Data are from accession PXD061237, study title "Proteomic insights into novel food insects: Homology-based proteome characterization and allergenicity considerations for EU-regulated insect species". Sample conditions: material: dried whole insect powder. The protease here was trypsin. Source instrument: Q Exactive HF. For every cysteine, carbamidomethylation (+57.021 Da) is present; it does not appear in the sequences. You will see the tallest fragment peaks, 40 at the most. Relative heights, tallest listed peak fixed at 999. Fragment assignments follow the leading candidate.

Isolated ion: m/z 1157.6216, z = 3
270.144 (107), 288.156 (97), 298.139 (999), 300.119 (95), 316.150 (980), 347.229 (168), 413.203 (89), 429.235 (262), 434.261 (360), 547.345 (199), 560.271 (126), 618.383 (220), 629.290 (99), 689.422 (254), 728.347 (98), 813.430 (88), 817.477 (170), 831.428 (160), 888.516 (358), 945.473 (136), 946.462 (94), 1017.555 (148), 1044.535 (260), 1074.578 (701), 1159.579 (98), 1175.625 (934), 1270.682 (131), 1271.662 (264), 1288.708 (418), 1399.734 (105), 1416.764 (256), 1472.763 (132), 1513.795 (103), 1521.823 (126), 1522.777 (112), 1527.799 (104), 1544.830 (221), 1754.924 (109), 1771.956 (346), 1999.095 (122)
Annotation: 288.156 [a3] | 298.139 [b3-H2O] | 300.119 [int. PN[+0.9840]S] | 316.150 [b3] | 347.229 [y3] | 413.203 [int. IPN[+0.9840]S] | 429.235 [b4] | 434.261 [y4] | 547.345 [y5] | 560.271 [int. PN[+0.9840]SLF] | 618.383 [y6] | 689.422 [y7] | 728.347 [b7] | 817.477 [y8] | 888.516 [y9] | 1017.555 [y10] | 1074.578 [y11] | 1175.625 [y12] | 1288.708 [y13] | 1399.734 [y14-NH3] | 1416.764 [y14] | 1472.763 [b14] | 1521.823 [y30(2+)] | 1527.799 [y15-NH3] | 1544.830 [y15] | 1754.924 [y18-NH3] | 1771.956 [y18] | 1999.095 [y20]
Proposed sequence: DSIIPN[+0.9840]SLFSALNVNIGGLQQLTGEAQAALSSIK (90%)
Molecular formula: C152H252N40O52
Calculated mass: 3469.8304 Da
Bond coverage: 18 of 33
Stretches of unproven order: D1-I3, P5-S7, L8-V14, N15-I16, G17-L19, S32-K34